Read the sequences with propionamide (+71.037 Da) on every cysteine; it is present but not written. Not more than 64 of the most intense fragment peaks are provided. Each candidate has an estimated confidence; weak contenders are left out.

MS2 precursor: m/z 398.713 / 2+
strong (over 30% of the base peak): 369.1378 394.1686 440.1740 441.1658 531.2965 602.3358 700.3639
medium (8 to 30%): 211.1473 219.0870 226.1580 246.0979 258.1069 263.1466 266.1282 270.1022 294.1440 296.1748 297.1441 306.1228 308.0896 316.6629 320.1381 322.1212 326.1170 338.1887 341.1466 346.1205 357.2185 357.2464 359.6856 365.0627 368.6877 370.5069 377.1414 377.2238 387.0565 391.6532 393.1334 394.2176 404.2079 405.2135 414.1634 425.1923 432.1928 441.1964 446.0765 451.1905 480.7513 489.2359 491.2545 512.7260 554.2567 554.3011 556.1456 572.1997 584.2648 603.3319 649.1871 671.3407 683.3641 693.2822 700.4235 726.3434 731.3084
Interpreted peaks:
  357.2464 y3 +PIK
  531.2965 y4 +C
  602.3358 y5 +A
  266.1282 b3 +GHA
  440.1740 b4 +C
First choice: GHACPIK
Conf.: more likely than not
Measured neutral mass: 795.411 Da

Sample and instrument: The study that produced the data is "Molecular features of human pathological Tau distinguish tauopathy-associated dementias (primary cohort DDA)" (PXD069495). Sample from Homo sapiens. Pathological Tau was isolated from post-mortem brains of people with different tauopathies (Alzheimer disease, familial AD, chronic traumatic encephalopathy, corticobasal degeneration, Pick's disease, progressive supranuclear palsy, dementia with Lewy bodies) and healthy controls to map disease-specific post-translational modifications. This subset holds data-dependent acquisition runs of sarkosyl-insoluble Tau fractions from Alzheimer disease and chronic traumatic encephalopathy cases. Experimental condition: material: cerebral cortex; clinical group: chronic traumatic encephalopathy; extract: sarkosyl-insoluble fraction. The protein sample was treated with trypsin for digestion. The instrument was timsTOF Pro.